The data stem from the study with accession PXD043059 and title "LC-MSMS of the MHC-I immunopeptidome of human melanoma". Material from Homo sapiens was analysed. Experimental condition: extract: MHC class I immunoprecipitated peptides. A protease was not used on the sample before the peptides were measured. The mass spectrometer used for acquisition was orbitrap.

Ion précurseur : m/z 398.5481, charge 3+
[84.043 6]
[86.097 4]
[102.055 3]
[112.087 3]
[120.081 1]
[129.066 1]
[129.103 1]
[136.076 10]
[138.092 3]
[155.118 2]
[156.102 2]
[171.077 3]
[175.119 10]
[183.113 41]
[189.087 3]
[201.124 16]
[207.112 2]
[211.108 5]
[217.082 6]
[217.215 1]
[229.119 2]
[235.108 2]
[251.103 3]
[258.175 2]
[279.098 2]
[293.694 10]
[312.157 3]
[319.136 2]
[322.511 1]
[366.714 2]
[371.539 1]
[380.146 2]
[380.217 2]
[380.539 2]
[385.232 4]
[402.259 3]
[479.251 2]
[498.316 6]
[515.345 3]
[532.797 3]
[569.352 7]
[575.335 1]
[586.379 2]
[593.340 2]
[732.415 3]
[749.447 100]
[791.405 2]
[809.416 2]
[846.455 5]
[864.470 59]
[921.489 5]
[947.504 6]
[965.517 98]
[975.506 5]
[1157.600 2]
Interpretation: EVTDYAIARR
ID confidence: 99%
Mods: none
Monoisotopic mass: 1192.6200 Da
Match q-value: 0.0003
Neutral mass: 1192.622 Da
Order taken from the database: A8-R9
Peak annotations:
y1 +R 175.119
y3 +AR 402.259
y4 +I 515.345
y4^2+ 258.175
y5 +A 586.379
y5^2+ 293.694
y6 +Y 749.447
y7 +D 864.470
y8 +T 965.517
y8^3+ 322.511
y9^2+ +V 532.797
b2 +EV 229.119
y3-17 385.232
y4-17 498.316
y5-17 569.352
y6-17 732.415
y6-17^2+ 366.714
y7-18 846.455
y8-18 947.504
b2-18 211.108
b3-18 312.157
a1 102.055
a2 201.124
internal TD-28 189.087
internal YA-28 207.112
internal TD 217.082
internal YA 235.108
internal DY-28 251.103
internal DY 279.098
internal TDY 380.146
E-18 immonium 84.043
L/I immonium 86.097
R-17 immonium 112.087
Y immonium 136.076